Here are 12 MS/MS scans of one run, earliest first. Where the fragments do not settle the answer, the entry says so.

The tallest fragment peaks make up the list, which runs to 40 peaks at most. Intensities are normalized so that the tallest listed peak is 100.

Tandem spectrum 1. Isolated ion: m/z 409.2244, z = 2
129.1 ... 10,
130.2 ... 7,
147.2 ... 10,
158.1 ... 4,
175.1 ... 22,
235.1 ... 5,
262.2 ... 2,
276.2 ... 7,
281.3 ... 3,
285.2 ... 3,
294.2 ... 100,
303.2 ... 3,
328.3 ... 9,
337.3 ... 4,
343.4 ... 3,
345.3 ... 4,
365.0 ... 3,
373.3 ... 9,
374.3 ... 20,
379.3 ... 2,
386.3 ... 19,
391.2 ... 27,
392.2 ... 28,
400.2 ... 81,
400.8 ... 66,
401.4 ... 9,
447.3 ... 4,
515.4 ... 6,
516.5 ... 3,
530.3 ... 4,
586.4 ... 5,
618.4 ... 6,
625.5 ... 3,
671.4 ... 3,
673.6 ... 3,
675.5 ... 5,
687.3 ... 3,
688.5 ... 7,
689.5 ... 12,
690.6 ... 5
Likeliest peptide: KAAEAAEK (95%)
Modified residues: none
Peaks accounted for:
129.1 ... 10 (y1-H2O),
130.2 ... 7 (?),
147.2 ... 10 (y1),
158.1 ... 4 (?),
175.1 ... 22 (?),
235.1 ... 5 (?),
262.2 ... 2 (?),
276.2 ... 7 (y2),
281.3 ... 3 (?),
285.2 ... 3 (?),
294.2 ... 100 (?),
303.2 ... 3 (?),
328.3 ... 9 (?),
337.3 ... 4 (?),
343.4 ... 3 (?),
345.3 ... 4 (y7++),
365.0 ... 3 (?),
373.3 ... 9 (?),
374.3 ... 20 (?),
379.3 ... 2 (?),
386.3 ... 19 (?),
391.2 ... 27 (?),
392.2 ... 28 (?),
400.2 ... 81 (?),
400.8 ... 66 (?),
401.4 ... 9 (?),
447.3 ... 4 (?),
515.4 ... 6 (?),
516.5 ... 3 (?),
530.3 ... 4 (y5-NH3),
586.4 ... 5 (?),
618.4 ... 6 (y6),
625.5 ... 3 (?),
671.4 ... 3 (?),
673.6 ... 3 (?),
675.5 ... 5 (?),
687.3 ... 3 (?),
688.5 ... 7 (?),
689.5 ... 12 (y7),
690.6 ... 5 (y7 isotope)

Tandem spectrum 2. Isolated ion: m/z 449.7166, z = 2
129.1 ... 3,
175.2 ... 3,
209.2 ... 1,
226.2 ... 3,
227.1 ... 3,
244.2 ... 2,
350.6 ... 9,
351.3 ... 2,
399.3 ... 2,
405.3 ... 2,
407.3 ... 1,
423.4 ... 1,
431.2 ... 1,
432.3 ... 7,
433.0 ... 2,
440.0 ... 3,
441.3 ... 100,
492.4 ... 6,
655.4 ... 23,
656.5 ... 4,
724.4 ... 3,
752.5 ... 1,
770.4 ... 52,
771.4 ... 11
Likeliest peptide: KDYSTER (99%)
Modified residues: none
Peaks accounted for:
129.1 ... 3 (?),
175.2 ... 3 (y1),
209.2 ... 1 (?),
226.2 ... 3 (b2-H2O),
227.1 ... 3 (?),
244.2 ... 2 (b2),
350.6 ... 9 (?),
351.3 ... 2 (?),
399.3 ... 2 (?),
405.3 ... 2 (y3),
407.3 ... 1 (b3),
423.4 ... 1 (?),
431.2 ... 1 (?),
432.3 ... 7 (?),
433.0 ... 2 (?),
440.0 ... 3 (?),
441.3 ... 100 (?),
492.4 ... 6 (y4),
655.4 ... 23 (y5),
656.5 ... 4 (y5 isotope),
724.4 ... 3 (b6),
752.5 ... 1 (?),
770.4 ... 52 (y6),
771.4 ... 11 (y6 isotope)

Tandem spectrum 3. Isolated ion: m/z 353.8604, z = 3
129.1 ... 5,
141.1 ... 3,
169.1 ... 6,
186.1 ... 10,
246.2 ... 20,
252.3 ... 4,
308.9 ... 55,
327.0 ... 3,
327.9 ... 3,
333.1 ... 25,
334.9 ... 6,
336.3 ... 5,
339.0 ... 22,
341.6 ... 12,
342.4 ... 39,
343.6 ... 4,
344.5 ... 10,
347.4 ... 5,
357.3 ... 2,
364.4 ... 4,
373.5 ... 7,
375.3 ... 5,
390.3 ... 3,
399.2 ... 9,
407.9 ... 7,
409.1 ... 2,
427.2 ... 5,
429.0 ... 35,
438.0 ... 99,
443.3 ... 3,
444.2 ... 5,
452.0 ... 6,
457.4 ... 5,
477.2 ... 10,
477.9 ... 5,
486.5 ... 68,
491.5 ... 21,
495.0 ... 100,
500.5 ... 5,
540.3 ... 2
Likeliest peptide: ANEELKEVK (99%)
Modified residues: none
Peaks accounted for:
129.1 ... 5 (?),
141.1 ... 3 (?),
169.1 ... 6 (?),
186.1 ... 10 (b2),
246.2 ... 20 (y2),
252.3 ... 4 (y4++),
308.9 ... 55 (y5++),
327.0 ... 3 (?),
327.9 ... 3 (?),
333.1 ... 25 (?),
334.9 ... 6 (?),
336.3 ... 5 (?),
339.0 ... 22 (?),
341.6 ... 12 (?),
342.4 ... 39 (?),
343.6 ... 4 (?),
344.5 ... 10 (?),
347.4 ... 5 (?),
357.3 ... 2 (?),
364.4 ... 4 (?),
373.5 ... 7 (y6++),
375.3 ... 5 (y3),
390.3 ... 3 (?),
399.2 ... 9 (b7-H2O++ or b7-NH3++),
407.9 ... 7 (b7++),
409.1 ... 2 (?),
427.2 ... 5 (?),
429.0 ... 35 (?),
438.0 ... 99 (y7++),
443.3 ... 3 (?),
444.2 ... 5 (b4),
452.0 ... 6 (?),
457.4 ... 5 (b8++),
477.2 ... 10 (?),
477.9 ... 5 (?),
486.5 ... 68 (?),
491.5 ... 21 (?),
495.0 ... 100 (y8++),
500.5 ... 5 (?),
540.3 ... 2 (?)

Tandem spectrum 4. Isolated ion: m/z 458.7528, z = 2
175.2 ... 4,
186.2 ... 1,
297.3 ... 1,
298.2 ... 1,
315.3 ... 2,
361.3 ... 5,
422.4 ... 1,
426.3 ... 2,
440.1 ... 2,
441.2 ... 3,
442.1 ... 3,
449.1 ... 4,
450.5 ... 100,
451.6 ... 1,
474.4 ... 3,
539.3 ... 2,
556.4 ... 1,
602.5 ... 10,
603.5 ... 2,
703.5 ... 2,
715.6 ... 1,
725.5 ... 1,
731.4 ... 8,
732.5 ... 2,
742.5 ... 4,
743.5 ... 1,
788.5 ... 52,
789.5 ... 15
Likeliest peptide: KGEQLWR (99%)
Modified residues: none
Peaks accounted for:
175.2 ... 4 (y1),
186.2 ... 1 (?),
297.3 ... 1 (b3-H2O),
298.2 ... 1 (b3-NH3),
315.3 ... 2 (b3),
361.3 ... 5 (y2),
422.4 ... 1 (?),
426.3 ... 2 (?),
440.1 ... 2 (?),
441.2 ... 3 (?),
442.1 ... 3 (?),
449.1 ... 4 (?),
450.5 ... 100 (?),
451.6 ... 1 (?),
474.4 ... 3 (y3),
539.3 ... 2 (?),
556.4 ... 1 (b5),
602.5 ... 10 (y4),
603.5 ... 2 (y4 isotope),
703.5 ... 2 (?),
715.6 ... 1 (?),
725.5 ... 1 (?),
731.4 ... 8 (y5),
732.5 ... 2 (y5 isotope),
742.5 ... 4 (b6),
743.5 ... 1 (b6 isotope),
788.5 ... 52 (y6),
789.5 ... 15 (y6 isotope)

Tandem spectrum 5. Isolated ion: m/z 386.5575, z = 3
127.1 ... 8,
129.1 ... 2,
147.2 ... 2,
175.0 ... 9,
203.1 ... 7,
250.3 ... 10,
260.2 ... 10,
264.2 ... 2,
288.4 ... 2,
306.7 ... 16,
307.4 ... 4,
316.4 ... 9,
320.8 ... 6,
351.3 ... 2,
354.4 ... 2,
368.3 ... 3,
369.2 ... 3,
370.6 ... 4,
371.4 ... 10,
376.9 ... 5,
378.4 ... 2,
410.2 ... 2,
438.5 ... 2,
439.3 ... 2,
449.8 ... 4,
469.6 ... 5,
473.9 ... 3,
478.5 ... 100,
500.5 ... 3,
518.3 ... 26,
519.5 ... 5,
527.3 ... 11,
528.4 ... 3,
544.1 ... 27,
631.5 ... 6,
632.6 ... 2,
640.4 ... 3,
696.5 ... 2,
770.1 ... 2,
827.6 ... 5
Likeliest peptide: AMKPVLEELK (99%)
Modified residues: none
Peaks accounted for:
127.1 ... 8 (?),
129.1 ... 2 (y1-H2O),
147.2 ... 2 (y1),
175.0 ... 9 (a2),
203.1 ... 7 (b2),
250.3 ... 10 (?),
260.2 ... 10 (y2),
264.2 ... 2 (b5++),
288.4 ... 2 (?),
306.7 ... 16 (?),
307.4 ... 4 (?),
316.4 ... 9 (y5++),
320.8 ... 6 (b6++),
351.3 ... 2 (?),
354.4 ... 2 (?),
368.3 ... 3 (?),
369.2 ... 3 (?),
370.6 ... 4 (?),
371.4 ... 10 (?),
376.9 ... 5 (?),
378.4 ... 2 (?),
410.2 ... 2 (?),
438.5 ... 2 (?),
439.3 ... 2 (?),
449.8 ... 4 (b8++),
469.6 ... 5 (?),
473.9 ... 3 (?),
478.5 ... 100 (y8++),
500.5 ... 3 (?),
518.3 ... 26 (y4),
519.5 ... 5 (y4 isotope),
527.3 ... 11 (b5),
528.4 ... 3 (b5 isotope),
544.1 ... 27 (y9++),
631.5 ... 6 (?),
632.6 ... 2 (?),
640.4 ... 3 (b6),
696.5 ... 2 (?),
770.1 ... 2 (?),
827.6 ... 5 (y7)

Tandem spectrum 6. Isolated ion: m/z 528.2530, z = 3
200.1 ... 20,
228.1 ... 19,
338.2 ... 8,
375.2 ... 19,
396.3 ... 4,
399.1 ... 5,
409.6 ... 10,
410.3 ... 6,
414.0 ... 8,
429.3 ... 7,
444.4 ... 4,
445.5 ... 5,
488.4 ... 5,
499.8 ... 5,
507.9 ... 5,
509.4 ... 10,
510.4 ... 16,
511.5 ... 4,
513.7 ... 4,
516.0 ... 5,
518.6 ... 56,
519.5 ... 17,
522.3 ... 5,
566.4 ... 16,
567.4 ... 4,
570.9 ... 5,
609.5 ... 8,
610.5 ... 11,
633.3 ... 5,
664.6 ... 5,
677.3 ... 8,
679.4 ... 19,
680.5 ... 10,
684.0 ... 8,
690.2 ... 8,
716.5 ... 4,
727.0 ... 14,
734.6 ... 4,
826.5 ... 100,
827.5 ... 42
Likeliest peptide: SELISAM[Oxidation]AAEAQMSK (55%); SELISAMAAEAQM[Oxidation]SK (5%)
Peaks accounted for (top candidate):
200.1 ... 20 (?),
228.1 ... 19 (?),
338.2 ... 8 (?),
375.2 ... 19 (?),
396.3 ... 4 (?),
399.1 ... 5 (?),
409.6 ... 10 (?),
410.3 ... 6 (?),
414.0 ... 8 (?),
429.3 ... 7 (?),
444.4 ... 4 (?),
445.5 ... 5 (?),
488.4 ... 5 (?),
499.8 ... 5 (?),
507.9 ... 5 (?),
509.4 ... 10 (?),
510.4 ... 16 (b10++),
511.5 ... 4 (?),
513.7 ... 4 (?),
516.0 ... 5 (?),
518.6 ... 56 (y10-H2O++ or y10-NH3++),
519.5 ... 17 (?),
522.3 ... 5 (?),
566.4 ... 16 (?),
567.4 ... 4 (?),
570.9 ... 5 (y11++),
609.5 ... 8 (?),
610.5 ... 11 (?),
633.3 ... 5 (?),
664.6 ... 5 (?),
677.3 ... 8 (?),
679.4 ... 19 (?),
680.5 ... 10 (?),
684.0 ... 8 (y13++),
690.2 ... 8 (?),
716.5 ... 4 (?),
727.0 ... 14 (?),
734.6 ... 4 (?),
826.5 ... 100 (?),
827.5 ... 42 (?)

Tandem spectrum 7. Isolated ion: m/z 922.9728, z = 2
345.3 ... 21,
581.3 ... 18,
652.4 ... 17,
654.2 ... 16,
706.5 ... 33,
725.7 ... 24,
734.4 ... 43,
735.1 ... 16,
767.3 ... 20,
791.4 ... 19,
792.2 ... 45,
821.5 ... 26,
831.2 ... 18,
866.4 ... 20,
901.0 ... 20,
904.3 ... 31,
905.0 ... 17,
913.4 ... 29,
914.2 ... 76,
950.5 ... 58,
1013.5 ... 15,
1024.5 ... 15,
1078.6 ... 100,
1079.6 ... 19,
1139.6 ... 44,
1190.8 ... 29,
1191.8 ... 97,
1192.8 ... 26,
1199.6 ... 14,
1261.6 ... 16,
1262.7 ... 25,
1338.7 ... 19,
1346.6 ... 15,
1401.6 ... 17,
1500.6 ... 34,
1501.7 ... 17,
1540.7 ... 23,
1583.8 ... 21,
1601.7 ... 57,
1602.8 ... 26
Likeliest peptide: VYDEFIKEDYVVTPK (99%)
Modified residues: none
Peaks accounted for:
345.3 ... 21 (y3),
581.3 ... 18 (?),
652.4 ... 17 (?),
654.2 ... 16 (b5),
706.5 ... 33 (y6),
725.7 ... 24 (y12-H2O++),
734.4 ... 43 (y12++),
735.1 ... 16 (?),
767.3 ... 20 (b6),
791.4 ... 19 (?),
792.2 ... 45 (y13++),
821.5 ... 26 (y7),
831.2 ... 18 (?),
866.4 ... 20 (?),
901.0 ... 20 (?),
904.3 ... 31 (?),
905.0 ... 17 (?),
913.4 ... 29 (?),
914.2 ... 76 (p-H2O++),
950.5 ... 58 (y8),
1013.5 ... 15 (?),
1024.5 ... 15 (b8),
1078.6 ... 100 (y9),
1079.6 ... 19 (y9 isotope),
1139.6 ... 44 (b9),
1190.8 ... 29 (?),
1191.8 ... 97 (y10),
1192.8 ... 26 (y10 isotope),
1199.6 ... 14 (?),
1261.6 ... 16 (?),
1262.7 ... 25 (?),
1338.7 ... 19 (y11),
1346.6 ... 15 (?),
1401.6 ... 17 (b11),
1500.6 ... 34 (b12),
1501.7 ... 17 (b12 isotope),
1540.7 ... 23 (?),
1583.8 ... 21 (b13-H2O),
1601.7 ... 57 (b13),
1602.8 ... 26 (b13 isotope)

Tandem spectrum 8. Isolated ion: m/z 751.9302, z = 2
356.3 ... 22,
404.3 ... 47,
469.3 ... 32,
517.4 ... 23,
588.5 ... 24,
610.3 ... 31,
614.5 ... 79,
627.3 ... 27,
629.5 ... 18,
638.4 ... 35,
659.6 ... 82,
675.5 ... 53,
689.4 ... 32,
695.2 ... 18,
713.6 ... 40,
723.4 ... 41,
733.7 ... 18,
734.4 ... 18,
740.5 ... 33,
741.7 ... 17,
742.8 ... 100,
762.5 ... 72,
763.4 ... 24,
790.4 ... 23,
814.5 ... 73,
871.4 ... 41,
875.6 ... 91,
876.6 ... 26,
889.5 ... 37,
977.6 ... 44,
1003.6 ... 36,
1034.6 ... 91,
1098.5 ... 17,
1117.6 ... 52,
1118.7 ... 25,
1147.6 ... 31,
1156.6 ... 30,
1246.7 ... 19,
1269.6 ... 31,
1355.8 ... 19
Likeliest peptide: NIQLGYTVPAVISK (99%)
Modified residues: none
Peaks accounted for:
356.3 ... 22 (b3),
404.3 ... 47 (?),
469.3 ... 32 (b4),
517.4 ... 23 (y5),
588.5 ... 24 (?),
610.3 ... 31 (?),
614.5 ... 79 (y6),
627.3 ... 27 (?),
629.5 ... 18 (y12-H2O++),
638.4 ... 35 (y12++),
659.6 ... 82 (?),
675.5 ... 53 (?),
689.4 ... 32 (b6),
695.2 ... 18 (y13++),
713.6 ... 40 (y7),
723.4 ... 41 (?),
733.7 ... 18 (?),
734.4 ... 18 (?),
740.5 ... 33 (?),
741.7 ... 17 (?),
742.8 ... 100 (p-H2O++),
762.5 ... 72 (?),
763.4 ... 24 (?),
790.4 ... 23 (b7),
814.5 ... 73 (y8),
871.4 ... 41 (?),
875.6 ... 91 (?),
876.6 ... 26 (?),
889.5 ... 37 (b8),
977.6 ... 44 (y9),
1003.6 ... 36 (?),
1034.6 ... 91 (y10),
1098.5 ... 17 (?),
1117.6 ... 52 (?),
1118.7 ... 25 (?),
1147.6 ... 31 (y11),
1156.6 ... 30 (b11),
1246.7 ... 19 (?),
1269.6 ... 31 (?),
1355.8 ... 19 (?)

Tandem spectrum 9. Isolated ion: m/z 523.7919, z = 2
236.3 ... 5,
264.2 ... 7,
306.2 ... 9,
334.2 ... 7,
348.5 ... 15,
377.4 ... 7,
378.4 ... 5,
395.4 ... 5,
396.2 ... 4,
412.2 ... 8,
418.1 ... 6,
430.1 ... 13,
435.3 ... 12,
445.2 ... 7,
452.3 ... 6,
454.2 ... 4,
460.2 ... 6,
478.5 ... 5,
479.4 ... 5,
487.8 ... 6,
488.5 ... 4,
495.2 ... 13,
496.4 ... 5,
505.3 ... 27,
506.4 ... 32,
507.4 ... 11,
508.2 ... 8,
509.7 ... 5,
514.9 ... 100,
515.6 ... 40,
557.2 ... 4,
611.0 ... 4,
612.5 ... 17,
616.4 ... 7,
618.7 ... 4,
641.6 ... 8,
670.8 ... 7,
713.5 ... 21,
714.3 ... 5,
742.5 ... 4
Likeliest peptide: WFTPGIGLR (60%)
Peaks accounted for:
236.3 ... 5 (?),
264.2 ... 7 (?),
306.2 ... 9 (a2),
334.2 ... 7 (b2),
348.5 ... 15 (y7-H2O++),
377.4 ... 7 (?),
378.4 ... 5 (?),
395.4 ... 5 (?),
396.2 ... 4 (?),
412.2 ... 8 (?),
418.1 ... 6 (?),
430.1 ... 13 (?),
435.3 ... 12 (b3),
445.2 ... 7 (?),
452.3 ... 6 (?),
454.2 ... 4 (?),
460.2 ... 6 (?),
478.5 ... 5 (?),
479.4 ... 5 (?),
487.8 ... 6 (?),
488.5 ... 4 (?),
495.2 ... 13 (?),
496.4 ... 5 (?),
505.3 ... 27 (?),
506.4 ... 32 (?),
507.4 ... 11 (?),
508.2 ... 8 (?),
509.7 ... 5 (?),
514.9 ... 100 (p-H2O++),
515.6 ... 40 (?),
557.2 ... 4 (?),
611.0 ... 4 (?),
612.5 ... 17 (y6),
616.4 ... 7 (?),
618.7 ... 4 (?),
641.6 ... 8 (?),
670.8 ... 7 (?),
713.5 ... 21 (y7),
714.3 ... 5 (y7 isotope),
742.5 ... 4 (?)

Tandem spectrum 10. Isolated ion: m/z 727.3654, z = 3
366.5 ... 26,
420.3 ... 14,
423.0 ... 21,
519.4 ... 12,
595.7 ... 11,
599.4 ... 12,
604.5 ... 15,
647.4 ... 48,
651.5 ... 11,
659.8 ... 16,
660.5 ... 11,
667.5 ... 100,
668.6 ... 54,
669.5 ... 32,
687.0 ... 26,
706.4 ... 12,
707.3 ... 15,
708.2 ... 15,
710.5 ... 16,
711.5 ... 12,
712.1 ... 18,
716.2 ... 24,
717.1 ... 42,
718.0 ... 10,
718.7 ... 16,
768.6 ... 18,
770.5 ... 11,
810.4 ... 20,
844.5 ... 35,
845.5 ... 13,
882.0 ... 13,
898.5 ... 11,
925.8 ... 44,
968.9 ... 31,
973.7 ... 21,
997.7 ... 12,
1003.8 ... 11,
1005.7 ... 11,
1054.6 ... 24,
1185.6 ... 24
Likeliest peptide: KDGNSINAMYLELPVM[Oxidation]AAAR (90%)
Modified residues: oxidation on M16
Peaks accounted for:
366.5 ... 26 (y7++),
420.3 ... 14 (?),
423.0 ... 21 (?),
519.4 ... 12 (?),
595.7 ... 11 (?),
599.4 ... 12 (?),
604.5 ... 15 (b11++),
647.4 ... 48 (?),
651.5 ... 11 (?),
659.8 ... 16 (b12-H2O++),
660.5 ... 11 (?),
667.5 ... 100 (?),
668.6 ... 54 (?),
669.5 ... 32 (?),
687.0 ... 26 (?),
706.4 ... 12 (?),
707.3 ... 15 (?),
708.2 ... 15 (?),
710.5 ... 16 (?),
711.5 ... 12 (?),
712.1 ... 18 (?),
716.2 ... 24 (?),
717.1 ... 42 (?),
718.0 ... 10 (?),
718.7 ... 16 (?),
768.6 ... 18 (?),
770.5 ... 11 (?),
810.4 ... 20 (?),
844.5 ... 35 (y8),
845.5 ... 13 (y8 isotope),
882.0 ... 13 (?),
898.5 ... 11 (?),
925.8 ... 44 (?),
968.9 ... 31 (y18++),
973.7 ... 21 (y9),
997.7 ... 12 (?),
1003.8 ... 11 (b19++),
1005.7 ... 11 (?),
1054.6 ... 24 (?),
1185.6 ... 24 (?)

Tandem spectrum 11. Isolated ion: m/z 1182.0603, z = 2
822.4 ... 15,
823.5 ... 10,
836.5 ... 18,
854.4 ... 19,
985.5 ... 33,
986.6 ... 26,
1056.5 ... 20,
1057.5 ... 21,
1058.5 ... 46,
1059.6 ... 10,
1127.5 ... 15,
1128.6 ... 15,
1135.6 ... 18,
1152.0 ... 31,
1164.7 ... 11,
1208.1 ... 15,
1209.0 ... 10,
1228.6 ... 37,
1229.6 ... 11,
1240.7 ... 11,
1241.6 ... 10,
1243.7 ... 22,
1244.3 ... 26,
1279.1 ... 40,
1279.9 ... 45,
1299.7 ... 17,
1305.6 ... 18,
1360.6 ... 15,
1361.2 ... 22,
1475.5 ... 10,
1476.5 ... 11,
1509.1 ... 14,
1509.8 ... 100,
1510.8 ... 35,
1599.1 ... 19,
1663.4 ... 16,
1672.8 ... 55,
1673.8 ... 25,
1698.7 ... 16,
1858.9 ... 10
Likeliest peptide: DGQGFSVYPLAGIGMQNNFYGK (90%)
Modified residues: none
Peaks accounted for:
822.4 ... 15 (?),
823.5 ... 10 (?),
836.5 ... 18 (b8-H2O),
854.4 ... 19 (b8),
985.5 ... 33 (?),
986.6 ... 26 (?),
1056.5 ... 20 (?),
1057.5 ... 21 (?),
1058.5 ... 46 (y9),
1059.6 ... 10 (y9 isotope),
1127.5 ... 15 (?),
1128.6 ... 15 (?),
1135.6 ... 18 (b11),
1152.0 ... 31 (?),
1164.7 ... 11 (?),
1208.1 ... 15 (?),
1209.0 ... 10 (?),
1228.6 ... 37 (y11),
1229.6 ... 11 (y11 isotope),
1240.7 ... 11 (?),
1241.6 ... 10 (?),
1243.7 ... 22 (?),
1244.3 ... 26 (?),
1279.1 ... 40 (?),
1279.9 ... 45 (?),
1299.7 ... 17 (y12),
1305.6 ... 18 (b13),
1360.6 ... 15 (?),
1361.2 ... 22 (?),
1475.5 ... 10 (?),
1476.5 ... 11 (?),
1509.1 ... 14 (?),
1509.8 ... 100 (y14),
1510.8 ... 35 (y14 isotope),
1599.1 ... 19 (?),
1663.4 ... 16 (?),
1672.8 ... 55 (y15),
1673.8 ... 25 (y15 isotope),
1698.7 ... 16 (?),
1858.9 ... 10 (y17)

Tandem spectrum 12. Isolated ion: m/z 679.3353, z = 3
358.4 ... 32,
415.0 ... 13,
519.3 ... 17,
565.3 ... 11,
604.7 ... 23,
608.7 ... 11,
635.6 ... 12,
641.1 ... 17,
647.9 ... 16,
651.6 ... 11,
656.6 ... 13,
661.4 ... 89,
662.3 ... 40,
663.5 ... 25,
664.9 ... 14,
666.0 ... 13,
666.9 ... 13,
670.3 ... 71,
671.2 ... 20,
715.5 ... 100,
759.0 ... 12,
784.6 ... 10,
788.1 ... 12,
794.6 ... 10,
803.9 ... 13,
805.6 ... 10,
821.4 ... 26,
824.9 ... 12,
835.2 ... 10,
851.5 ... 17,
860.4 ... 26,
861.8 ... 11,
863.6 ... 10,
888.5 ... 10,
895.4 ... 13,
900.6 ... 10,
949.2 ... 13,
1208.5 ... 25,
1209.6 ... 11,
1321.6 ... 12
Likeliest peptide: DGNSINAMYLELPVMAAAR (60%)
Peaks accounted for:
358.4 ... 32 (y7++),
415.0 ... 13 (y8++),
519.3 ... 17 (y5),
565.3 ... 11 (?),
604.7 ... 23 (b11++),
608.7 ... 11 (?),
635.6 ... 12 (?),
641.1 ... 17 (?),
647.9 ... 16 (?),
651.6 ... 11 (?),
656.6 ... 13 (?),
661.4 ... 89 (b12++),
662.3 ... 40 (?),
663.5 ... 25 (?),
664.9 ... 14 (?),
666.0 ... 13 (?),
666.9 ... 13 (?),
670.3 ... 71 (?),
671.2 ... 20 (?),
715.5 ... 100 (y7),
759.0 ... 12 (?),
784.6 ... 10 (?),
788.1 ... 12 (?),
794.6 ... 10 (?),
803.9 ... 13 (?),
805.6 ... 10 (?),
821.4 ... 26 (?),
824.9 ... 12 (b15++),
835.2 ... 10 (?),
851.5 ... 17 (b16-H2O++),
860.4 ... 26 (b16++),
861.8 ... 11 (?),
863.6 ... 10 (?),
888.5 ... 10 (?),
895.4 ... 13 (?),
900.6 ... 10 (?),
949.2 ... 13 (?),
1208.5 ... 25 (b11),
1209.6 ... 11 (b11 isotope),
1321.6 ... 12 (b12)

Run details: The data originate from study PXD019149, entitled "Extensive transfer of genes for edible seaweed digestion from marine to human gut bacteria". Source species: Bacteroides thetaiotaomicron. Cells harvested in mid-exponential phase; soluble proteome by sonication, then SDS-PAGE with 10 gel slices and trypsin digestion; nano-UPLC C18 reversed-phase on LTQ-Orbitrap. The sample: strain: 3731. The proteins were cleaved with trypsin. Instrument: LTQ Orbitrap Classic; fragmentation: CID. MS2 resolution: low (0.5 m/z tolerance).